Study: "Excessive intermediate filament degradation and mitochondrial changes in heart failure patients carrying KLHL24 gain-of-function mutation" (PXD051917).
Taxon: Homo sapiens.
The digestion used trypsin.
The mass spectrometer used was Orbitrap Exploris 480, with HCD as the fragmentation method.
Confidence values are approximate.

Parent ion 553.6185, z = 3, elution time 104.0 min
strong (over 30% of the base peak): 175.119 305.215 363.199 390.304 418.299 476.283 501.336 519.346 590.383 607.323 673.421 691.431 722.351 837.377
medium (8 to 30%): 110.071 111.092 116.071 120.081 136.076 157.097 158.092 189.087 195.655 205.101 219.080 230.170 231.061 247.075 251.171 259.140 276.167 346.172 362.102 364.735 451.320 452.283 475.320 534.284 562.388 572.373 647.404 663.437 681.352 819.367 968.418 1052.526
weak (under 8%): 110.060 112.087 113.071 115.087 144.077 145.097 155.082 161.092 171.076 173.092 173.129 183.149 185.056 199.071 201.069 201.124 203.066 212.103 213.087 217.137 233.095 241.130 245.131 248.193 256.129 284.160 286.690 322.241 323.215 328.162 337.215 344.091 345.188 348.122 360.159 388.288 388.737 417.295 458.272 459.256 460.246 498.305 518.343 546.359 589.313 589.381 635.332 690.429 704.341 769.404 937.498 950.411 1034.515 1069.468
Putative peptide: (tmtpro)-ITATMDDMLSTR (99%)
Theoretical neutral mass: 1657.8340 Da
Error: -0.2 ppm
Bonds covered: 11 of 11
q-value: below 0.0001
From protein: AT-rich interactive domain-containing protein 1A (ARID1A, O14497)
Position in protein: 1907-1918
Precursor neutral mass: 1657.834 Da
What each peak is:
imm. R-17	112.087
internal TA-28	145.097
internal TA-18	155.082
y1-17	158.092
internal ST-28	161.092
internal ST-18	171.076
internal TA	173.092
internal LS-28	173.129
y1	175.119
internal ST	189.087
internal LS	201.124
internal DD-28	203.066
internal TM-28	205.101
internal ML-28	217.137
internal MD-28	219.080
internal DD	231.061
internal TM	233.095
internal ML	245.131
internal MD	247.075
y2-17	259.140
y2	276.167
intact tag	305.215
y3-18	345.188
y3-17	346.172
internal TMD	348.122
internal DML	360.159
internal MDD	362.102
y3	363.199
a1	390.304
b1	418.299
y4-18	458.272
y4-17	459.256
y4	476.283
b2-18	501.336
b2	519.346
a3	562.388
b3-18	572.373
y5-18	589.313
b3	590.383
y5	607.323
a4	663.437
b4-18	673.421
b4	691.431
y6-18	704.341
y6	722.351
y7-18	819.367
y7	837.377
b6	937.498
y8-18	950.411
y8	968.418
b7-18	1034.515
b7	1052.526
y9	1069.468